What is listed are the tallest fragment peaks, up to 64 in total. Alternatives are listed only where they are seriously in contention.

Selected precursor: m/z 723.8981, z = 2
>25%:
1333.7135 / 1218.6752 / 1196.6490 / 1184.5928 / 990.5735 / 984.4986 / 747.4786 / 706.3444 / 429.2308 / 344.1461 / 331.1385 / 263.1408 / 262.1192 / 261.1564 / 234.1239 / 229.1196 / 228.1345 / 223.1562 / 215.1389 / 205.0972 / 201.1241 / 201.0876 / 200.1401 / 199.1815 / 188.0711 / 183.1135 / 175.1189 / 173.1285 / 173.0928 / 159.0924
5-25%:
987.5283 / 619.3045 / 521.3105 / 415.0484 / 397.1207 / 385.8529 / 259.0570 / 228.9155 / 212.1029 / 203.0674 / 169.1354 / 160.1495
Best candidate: LDDINEFNLLLK
P(correct): 90%
Chemical formula: C66H107N15O21
Mass error: +3.5 ppm
Explained intensity: 27%
Measured neutral mass: 1445.782 Da
Ion assignments: a2 (201.1241); b2 (229.1196); b3 (344.1461); y6 (747.4786); y8 (990.5735); y10 (1218.6752); y11 (1333.7135)

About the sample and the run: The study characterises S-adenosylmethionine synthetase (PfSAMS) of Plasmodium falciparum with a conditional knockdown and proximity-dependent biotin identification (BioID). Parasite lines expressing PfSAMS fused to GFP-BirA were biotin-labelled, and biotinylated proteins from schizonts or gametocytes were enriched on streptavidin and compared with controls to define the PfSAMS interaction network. The sample: organism: Plasmodium falciparum; strain: NF54; extract: streptavidin pull-down of biotinylated proteins; method: nanoLC-MS/MS Orbitrap Exploris 480 DDA positive mode. For digestion, trypsin was used. Fragment ions were generated by HCD.